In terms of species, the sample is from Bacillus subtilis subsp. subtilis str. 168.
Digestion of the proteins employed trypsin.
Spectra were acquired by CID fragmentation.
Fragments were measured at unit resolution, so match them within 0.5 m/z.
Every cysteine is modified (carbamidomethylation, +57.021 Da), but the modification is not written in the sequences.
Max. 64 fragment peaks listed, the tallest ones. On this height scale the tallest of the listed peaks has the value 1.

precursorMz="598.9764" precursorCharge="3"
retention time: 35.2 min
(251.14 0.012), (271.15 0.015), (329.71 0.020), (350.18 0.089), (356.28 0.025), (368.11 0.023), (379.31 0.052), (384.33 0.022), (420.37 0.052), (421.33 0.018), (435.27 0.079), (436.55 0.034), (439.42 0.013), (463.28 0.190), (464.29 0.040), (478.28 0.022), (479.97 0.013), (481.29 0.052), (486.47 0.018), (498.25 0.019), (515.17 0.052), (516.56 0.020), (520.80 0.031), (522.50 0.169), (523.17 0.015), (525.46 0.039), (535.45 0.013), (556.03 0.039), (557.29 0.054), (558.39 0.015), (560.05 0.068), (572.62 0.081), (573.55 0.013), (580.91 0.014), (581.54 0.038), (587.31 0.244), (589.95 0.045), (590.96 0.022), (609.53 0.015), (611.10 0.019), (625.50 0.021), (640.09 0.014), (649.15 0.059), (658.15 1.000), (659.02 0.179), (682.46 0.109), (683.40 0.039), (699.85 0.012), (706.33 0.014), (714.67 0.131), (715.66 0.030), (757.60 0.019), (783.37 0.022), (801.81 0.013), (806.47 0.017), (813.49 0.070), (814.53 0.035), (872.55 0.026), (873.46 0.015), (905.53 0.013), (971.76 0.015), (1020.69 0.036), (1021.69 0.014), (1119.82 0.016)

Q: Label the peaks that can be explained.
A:
y4 420.37
y5 +H 557.29
y7 2+ +VT 379.31
y8 +D 872.55
y10 2+ +FV 560.05
y13 2+ +LPV 714.67
y14 3+ +H 522.50
b3 +ETH 368.11
b4 +L 481.29
b3-H2O 350.18
b4-H2O 463.28
y12 2+ or y6 658.15
y4 iso1 421.33
b4-H2O iso1 464.29
y5 iso1 558.39
y8 iso1 873.46

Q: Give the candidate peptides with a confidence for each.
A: ETHLPVFVDVTHSTGR [0.99]

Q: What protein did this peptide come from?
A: Protein AroA(G) (aroA, P39912), residues 285 to 300.

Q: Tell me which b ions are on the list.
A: b3 and b4.